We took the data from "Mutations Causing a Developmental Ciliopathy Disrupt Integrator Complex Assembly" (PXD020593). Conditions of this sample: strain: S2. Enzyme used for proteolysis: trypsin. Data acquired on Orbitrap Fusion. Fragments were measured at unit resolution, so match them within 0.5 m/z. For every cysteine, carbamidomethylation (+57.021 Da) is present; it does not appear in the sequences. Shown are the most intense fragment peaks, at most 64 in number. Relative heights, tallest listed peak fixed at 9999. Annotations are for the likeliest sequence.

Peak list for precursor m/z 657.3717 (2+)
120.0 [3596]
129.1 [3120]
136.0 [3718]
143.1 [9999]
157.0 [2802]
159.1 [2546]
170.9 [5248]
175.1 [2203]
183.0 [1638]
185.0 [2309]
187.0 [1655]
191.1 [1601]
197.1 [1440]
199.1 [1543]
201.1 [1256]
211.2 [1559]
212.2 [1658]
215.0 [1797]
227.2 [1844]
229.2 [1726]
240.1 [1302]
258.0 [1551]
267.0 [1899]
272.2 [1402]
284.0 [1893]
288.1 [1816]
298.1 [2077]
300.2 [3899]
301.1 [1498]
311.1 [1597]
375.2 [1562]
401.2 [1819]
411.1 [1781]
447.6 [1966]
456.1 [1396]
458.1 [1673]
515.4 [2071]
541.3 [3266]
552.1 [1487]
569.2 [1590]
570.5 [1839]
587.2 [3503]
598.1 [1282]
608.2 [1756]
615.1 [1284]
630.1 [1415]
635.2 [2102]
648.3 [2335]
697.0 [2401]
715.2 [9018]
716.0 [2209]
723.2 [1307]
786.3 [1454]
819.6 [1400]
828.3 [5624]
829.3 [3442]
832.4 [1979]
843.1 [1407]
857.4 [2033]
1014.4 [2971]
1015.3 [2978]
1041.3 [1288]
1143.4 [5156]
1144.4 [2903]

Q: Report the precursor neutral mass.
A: 1312.729 Da, i.e. (m/z − 1.00728) × 2.

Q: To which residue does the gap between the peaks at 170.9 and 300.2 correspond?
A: The interval measures 129.3 and matches glutamate (E), residue mass 129.0.

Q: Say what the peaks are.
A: [(175.1, "y1 +R"), (288.1, "y2 +I"), (401.2, "y3 +L"), (587.2, "y4 +W"), (715.2, "y5 +Q"), (828.3, "y6 +L"), (1014.4, "y7 +W"), (1143.4, "y8 +E"), (170.9, "b2 +AV"), (300.2, "b3 +E"), (157.0, "y1-H2O"), (569.2, "y4-H2O"), (143.1, "a2"), (458.1, "a4"), (648.3, "p-H2O++"), (159.1, "imm. W"), (716.0, "y5 isotope"), (829.3, "y6 isotope"), (1144.4, "y8 isotope")]

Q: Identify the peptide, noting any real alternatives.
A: AVEWLQWLIR
Confidence: very strong
Also possible: none

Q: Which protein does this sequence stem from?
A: Integrator complex subunit 2 (IntS2, Q9VX31, Drosophila melanogaster), residues 401 to 410.

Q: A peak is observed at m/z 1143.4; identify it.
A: The signal at m/z 1143.4 corresponds to y8, namely the last 8 residues (EWLQWLIR), charge 1+.